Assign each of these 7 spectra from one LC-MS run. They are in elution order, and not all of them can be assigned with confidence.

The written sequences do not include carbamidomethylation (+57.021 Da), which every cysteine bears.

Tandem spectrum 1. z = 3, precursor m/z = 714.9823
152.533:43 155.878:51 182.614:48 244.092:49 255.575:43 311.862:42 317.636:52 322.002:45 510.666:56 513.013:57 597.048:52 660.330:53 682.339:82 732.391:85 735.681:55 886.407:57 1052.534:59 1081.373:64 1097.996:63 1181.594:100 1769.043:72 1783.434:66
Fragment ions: no assignments
Best match: none found

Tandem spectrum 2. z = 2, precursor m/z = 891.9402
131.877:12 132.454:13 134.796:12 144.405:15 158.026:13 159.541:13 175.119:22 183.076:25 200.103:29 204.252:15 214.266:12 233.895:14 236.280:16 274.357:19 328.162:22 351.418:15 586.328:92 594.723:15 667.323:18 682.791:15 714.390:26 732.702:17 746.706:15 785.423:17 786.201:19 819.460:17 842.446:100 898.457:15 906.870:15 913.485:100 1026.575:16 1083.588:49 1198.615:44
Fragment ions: no assignments
Best match: unknown

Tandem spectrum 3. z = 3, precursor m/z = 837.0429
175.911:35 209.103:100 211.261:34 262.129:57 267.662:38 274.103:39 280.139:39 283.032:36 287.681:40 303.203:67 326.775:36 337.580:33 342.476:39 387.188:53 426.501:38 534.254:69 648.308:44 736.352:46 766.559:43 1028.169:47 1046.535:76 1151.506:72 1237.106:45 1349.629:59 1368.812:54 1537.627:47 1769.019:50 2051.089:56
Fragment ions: no assignments
Best match: unidentified

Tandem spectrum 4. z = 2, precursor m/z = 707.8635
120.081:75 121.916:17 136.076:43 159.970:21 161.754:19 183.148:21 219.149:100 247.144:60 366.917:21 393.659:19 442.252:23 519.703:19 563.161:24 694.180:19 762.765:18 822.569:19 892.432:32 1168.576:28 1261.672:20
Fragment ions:
y9 892.432
y11 +IY 1168.576
b2 +VF 247.144
a2 219.149
Imm-F 120.081
Imm-Y 136.076
Best match: VFIYSSGSVEAQK - 0.50 / something else - 0.50

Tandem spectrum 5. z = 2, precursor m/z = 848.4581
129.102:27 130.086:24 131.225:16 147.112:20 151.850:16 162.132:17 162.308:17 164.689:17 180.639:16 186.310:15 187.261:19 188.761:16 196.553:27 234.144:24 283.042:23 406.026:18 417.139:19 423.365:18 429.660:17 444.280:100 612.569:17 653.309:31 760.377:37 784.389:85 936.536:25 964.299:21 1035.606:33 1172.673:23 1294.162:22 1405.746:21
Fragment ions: no assignments
Best match: none found

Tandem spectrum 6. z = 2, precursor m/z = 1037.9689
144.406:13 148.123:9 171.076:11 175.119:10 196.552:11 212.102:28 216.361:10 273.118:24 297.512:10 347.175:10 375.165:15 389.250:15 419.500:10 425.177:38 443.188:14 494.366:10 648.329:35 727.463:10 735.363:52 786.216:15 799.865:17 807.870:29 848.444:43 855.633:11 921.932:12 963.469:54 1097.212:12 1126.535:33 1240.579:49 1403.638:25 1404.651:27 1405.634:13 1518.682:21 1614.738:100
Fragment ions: no assignments
Best match: unassigned

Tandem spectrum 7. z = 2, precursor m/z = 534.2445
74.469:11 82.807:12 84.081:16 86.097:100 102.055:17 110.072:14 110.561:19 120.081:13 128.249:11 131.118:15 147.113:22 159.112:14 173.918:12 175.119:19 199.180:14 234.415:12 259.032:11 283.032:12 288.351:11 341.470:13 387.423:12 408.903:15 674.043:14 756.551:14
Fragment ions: no assignments
Best match: unassigned

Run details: Organism of origin: Sparus aurata. Proteolysis: trypsin. Source instrument: Q Exactive.